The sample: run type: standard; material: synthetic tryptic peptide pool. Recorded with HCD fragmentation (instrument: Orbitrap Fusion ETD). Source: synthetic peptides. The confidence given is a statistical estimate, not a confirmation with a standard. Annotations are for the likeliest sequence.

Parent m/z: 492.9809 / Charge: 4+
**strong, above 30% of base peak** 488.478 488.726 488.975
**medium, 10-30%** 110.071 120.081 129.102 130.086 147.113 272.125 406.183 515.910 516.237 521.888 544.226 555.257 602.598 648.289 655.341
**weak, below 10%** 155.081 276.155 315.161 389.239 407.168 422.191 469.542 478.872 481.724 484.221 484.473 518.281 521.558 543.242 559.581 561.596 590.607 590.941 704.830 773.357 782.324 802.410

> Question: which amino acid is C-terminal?
Residue: lysine (K).

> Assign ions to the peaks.
110.071 imm. H
120.081 imm. F
129.102 y1-H2O
130.086 y1-NH3
147.113 y1
272.125 b5-H2O++
276.155 y2
389.239 y3
406.183 b4-H2O
407.168 b4-NH3
422.191 b8-NH3++
481.724 y7++
488.478 p-H2O++++
488.726 p-NH3++++
488.975 p-NH3++++ 13C
515.910 y12+++
516.237 y12+++ 13C
518.281 y4
543.242 b5-H2O
544.226 b5-NH3
555.257 y8++
561.596 y13+++
590.607 y14+++
590.941 y14+++ 13C
648.289 y10++
655.341 y5
704.830 y11++
773.357 y12++
782.324 b13-NH3++
802.410 y6

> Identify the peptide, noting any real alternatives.
QASHHIGEFC[+57.0215]FHEIEK
P(correct): 99%

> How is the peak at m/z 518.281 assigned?
The annotation at m/z 518.281 is y4, which stands for the last 4 residues (EIEK), charge 1+.

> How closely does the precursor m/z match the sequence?
The deviation from the calculated m/z of 492.9810 is -0.2 ppm.